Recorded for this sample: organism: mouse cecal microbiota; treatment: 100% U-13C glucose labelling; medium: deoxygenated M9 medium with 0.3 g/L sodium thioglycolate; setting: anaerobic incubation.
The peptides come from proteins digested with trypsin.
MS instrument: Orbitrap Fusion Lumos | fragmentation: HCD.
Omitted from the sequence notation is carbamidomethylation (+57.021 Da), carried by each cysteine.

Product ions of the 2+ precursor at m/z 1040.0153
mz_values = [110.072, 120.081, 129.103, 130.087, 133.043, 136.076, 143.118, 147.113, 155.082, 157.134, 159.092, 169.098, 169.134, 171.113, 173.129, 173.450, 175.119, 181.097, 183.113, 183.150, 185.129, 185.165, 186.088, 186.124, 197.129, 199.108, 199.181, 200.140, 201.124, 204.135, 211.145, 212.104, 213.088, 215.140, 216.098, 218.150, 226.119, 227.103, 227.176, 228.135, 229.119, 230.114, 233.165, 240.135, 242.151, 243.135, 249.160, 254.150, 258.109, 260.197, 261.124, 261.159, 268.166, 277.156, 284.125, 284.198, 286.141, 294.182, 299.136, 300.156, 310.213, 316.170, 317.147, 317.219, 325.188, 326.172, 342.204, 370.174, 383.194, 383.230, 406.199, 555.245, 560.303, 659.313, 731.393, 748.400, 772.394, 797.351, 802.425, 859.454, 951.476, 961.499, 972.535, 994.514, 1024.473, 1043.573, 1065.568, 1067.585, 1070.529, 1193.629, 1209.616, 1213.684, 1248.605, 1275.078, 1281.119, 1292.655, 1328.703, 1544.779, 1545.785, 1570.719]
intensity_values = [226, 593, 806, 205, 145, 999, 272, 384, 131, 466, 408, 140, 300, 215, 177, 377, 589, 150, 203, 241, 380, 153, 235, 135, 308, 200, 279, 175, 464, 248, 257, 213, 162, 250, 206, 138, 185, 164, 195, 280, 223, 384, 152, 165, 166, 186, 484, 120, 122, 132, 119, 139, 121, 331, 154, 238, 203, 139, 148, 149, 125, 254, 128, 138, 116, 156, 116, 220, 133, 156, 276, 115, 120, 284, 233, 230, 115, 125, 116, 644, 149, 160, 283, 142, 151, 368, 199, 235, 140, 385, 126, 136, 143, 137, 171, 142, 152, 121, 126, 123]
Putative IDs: none found